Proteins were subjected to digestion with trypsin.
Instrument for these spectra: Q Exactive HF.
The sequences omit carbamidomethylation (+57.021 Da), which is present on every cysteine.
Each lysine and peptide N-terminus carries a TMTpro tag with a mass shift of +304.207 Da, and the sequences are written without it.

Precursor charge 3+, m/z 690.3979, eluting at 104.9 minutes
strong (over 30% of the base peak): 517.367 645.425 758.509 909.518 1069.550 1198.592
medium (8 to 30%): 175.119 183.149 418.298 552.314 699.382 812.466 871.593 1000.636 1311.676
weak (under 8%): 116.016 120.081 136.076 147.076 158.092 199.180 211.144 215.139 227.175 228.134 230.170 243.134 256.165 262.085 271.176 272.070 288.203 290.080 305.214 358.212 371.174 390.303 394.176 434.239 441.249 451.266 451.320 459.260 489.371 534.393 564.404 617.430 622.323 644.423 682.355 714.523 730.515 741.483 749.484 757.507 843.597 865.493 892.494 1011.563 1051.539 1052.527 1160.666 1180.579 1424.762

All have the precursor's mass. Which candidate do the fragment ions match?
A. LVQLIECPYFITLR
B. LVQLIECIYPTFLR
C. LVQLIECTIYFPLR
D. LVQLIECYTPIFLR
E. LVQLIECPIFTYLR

The answer is LVQLIECPIFTYLR, option E. b and y ions with a match: 15 for A, 14 for B, 14 for C, 14 for D and 18 for E.

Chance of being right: 99%
Explained peaks:
- 175.119: y1 +R
- 288.203: y2 +L
- 451.266: y3 +Y
- 552.314: y4 +T
- 699.382: y5 +F
- 812.466: y6 +I
- 909.518: y7 +P
- 1069.550: y8 +C
- 1198.592: y9 +E
- 1311.676: y10 +I
- 1424.762: y11 +L
- 418.298: b1 +L
- 517.367: b2 +V
- 645.425: b3 +Q
- 758.509: b4 +L
- 871.593: b5 +I
- 1000.636: b6 +E
- 1160.666: b7 +C
- 158.092: y1-17
- 271.176: y2-17
- 434.239: y3-17
- 682.355: y5-17
- 892.494: y7-17
- 1051.539: y8-18
- 1052.527: y8-17
- 1180.579: y9-18
- 741.483: b4-17
- 390.303: a1
- 489.371: a2
- 617.430: a3
- 730.515: a4
- 843.597: a5
- 183.149: internal PI-28
- 199.180: internal LI-28
- 211.144: internal PI
- 215.139: internal IE-28
- 227.175: internal LI
- 228.134: internal VQ
- 243.134: internal IE
- 262.085: internal EC-28
- 272.070: internal EC-18
- 290.080: internal EC
- 358.212: internal PIF
- 371.174: internal CPI
- 459.260: internal PIFT
- 622.323: internal PIFTY
- 120.081: F immonium
- 136.076: Y immonium
- 305.214: intact tag